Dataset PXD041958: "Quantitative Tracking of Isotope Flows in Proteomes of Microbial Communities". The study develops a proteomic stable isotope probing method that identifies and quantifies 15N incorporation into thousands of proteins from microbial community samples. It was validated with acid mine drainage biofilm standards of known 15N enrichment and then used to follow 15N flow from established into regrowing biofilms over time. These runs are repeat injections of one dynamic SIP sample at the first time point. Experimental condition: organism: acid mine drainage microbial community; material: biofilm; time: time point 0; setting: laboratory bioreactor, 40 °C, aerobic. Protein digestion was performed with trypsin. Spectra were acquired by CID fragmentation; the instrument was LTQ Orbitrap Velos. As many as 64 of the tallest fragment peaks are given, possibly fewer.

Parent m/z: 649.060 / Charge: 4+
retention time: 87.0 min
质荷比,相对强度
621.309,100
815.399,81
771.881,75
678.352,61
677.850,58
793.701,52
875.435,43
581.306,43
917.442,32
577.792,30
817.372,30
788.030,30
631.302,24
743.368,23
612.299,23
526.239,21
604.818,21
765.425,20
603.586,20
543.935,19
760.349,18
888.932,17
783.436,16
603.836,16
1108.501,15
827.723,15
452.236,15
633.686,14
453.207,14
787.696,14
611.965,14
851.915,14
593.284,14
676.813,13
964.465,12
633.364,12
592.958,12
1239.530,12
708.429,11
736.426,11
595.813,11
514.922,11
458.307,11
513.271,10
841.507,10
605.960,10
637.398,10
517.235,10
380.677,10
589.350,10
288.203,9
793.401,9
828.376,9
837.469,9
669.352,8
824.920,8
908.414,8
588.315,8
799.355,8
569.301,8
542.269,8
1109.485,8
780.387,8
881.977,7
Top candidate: ITDGPFQ[Deamidated]GFSGMISEVDNDHGKLK 85% or something unlisted 15%
Modifications: deamidation on Q7
Molecular formula: C113H173N29O39S
Calculated monoisotopic mass: 2592.2166 Da
Cleavages seen: 11 of 23
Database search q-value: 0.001
Precursor neutral mass: 2592.211 Da
Order taken from the database: I1-T2, D3-F6, V16-K24
Peak assignments:
- y12 3+, 452.236
- y9 2+, 513.271
- y14 3+, 514.922
- y15 3+, 543.935
- y10 2+, 577.792
- y16 3+, 592.958
- y17 3+, 611.965
- y11-H2O 2+, 612.299
- y11 2+, 621.309
- b6, 631.302
- y12 2+, 677.850
- y12 2+ 13C, 678.352
- y13 2+, 743.368
- b7, 760.349
- y14 2+, 771.881
- y22 3+, 793.701
- b8-H2O, 799.355
- y15 2+, 815.399
- b8, 817.372
- y16 2+, 888.932
- y17 2+, 917.442
- b11, 1108.501
- b12, 1239.530